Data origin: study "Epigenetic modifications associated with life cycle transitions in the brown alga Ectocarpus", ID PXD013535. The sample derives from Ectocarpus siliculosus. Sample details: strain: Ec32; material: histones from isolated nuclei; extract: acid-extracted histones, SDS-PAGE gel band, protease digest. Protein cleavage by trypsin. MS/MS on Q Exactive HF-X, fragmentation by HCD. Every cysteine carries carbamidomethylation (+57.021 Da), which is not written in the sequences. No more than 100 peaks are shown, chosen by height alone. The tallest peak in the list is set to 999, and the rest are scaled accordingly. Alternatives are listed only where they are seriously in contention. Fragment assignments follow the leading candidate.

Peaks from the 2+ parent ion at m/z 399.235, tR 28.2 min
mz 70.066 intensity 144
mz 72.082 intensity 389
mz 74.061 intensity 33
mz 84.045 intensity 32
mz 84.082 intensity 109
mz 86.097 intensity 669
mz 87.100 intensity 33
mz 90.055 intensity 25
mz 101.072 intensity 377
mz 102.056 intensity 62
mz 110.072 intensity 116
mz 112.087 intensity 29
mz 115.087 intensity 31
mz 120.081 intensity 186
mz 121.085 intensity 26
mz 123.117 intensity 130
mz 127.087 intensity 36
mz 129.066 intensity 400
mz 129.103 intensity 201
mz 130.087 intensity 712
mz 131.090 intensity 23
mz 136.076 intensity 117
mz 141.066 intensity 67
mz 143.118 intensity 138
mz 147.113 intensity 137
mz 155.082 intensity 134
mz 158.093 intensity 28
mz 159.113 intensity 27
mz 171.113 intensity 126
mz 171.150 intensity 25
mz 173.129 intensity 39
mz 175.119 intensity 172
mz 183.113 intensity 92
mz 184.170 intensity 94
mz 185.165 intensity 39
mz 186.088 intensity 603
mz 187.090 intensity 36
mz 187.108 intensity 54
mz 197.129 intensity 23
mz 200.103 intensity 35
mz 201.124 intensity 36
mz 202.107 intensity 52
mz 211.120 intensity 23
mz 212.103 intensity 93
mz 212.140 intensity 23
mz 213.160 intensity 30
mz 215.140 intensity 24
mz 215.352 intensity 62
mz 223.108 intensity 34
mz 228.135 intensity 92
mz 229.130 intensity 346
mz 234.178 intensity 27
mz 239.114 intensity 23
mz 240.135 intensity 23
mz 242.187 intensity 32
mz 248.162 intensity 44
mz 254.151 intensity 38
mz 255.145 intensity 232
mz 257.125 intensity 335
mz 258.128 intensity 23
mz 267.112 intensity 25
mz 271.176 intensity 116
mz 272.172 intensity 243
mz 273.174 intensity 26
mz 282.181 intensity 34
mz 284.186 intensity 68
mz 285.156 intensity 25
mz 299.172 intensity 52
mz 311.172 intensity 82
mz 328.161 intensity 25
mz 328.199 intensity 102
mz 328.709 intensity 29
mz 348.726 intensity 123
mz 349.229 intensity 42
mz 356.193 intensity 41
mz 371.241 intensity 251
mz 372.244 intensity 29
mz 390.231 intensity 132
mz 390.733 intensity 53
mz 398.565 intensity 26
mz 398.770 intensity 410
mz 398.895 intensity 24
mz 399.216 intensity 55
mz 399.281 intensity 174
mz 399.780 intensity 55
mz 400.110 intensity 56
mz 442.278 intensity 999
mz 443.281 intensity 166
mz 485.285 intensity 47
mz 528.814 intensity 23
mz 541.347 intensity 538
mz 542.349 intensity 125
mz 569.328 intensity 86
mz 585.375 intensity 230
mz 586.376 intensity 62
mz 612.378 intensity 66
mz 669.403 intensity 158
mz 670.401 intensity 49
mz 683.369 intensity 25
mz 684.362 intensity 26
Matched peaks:
y1 +R: 175.119
y2 +P: 272.172
y3 +V: 371.241
y4 +A: 442.278
y5 +V: 541.347
y5^2: 271.176
y6 +A: 612.378
y7 +G: 669.403
b2 +GA: 129.066
b3 +G: 186.088
b4 +A: 257.125
b5 +V: 356.193
y2-NH3: 255.145
b4-H2O: 239.114
a2: 101.072
a3: 158.093
a4: 229.130
a5: 328.199
prec-H2O^2: 390.231
AV-CO internal: 143.118
AV internal: 171.113
VP internal: 197.129
AGA internal: 200.103
GAV internal: 228.135
AGAV internal: 299.172
imm. P: 70.066
imm. V: 72.082
imm. R-NH3: 112.087
b3 iso1: 187.090
b4 iso1: 258.128
y2 iso1: 273.174
y3 iso1: 372.244
prec-H2O^2 iso1: 390.733
y4 iso1: 443.281
y5 iso1: 542.349
y7 iso1: 670.401
First choice: GAGAVAVPR
How sure: high
Modifications: none
Molecular formula: C34H60N12O10
Backbone bonds with an ion: 7 of 8
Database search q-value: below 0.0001
Source protein: Uncharacterized protein (Esi_0430_0005, D8LN90)
Protein positions: 354-362
Organism: Ectocarpus siliculosus
Observed mass: 796.455 Da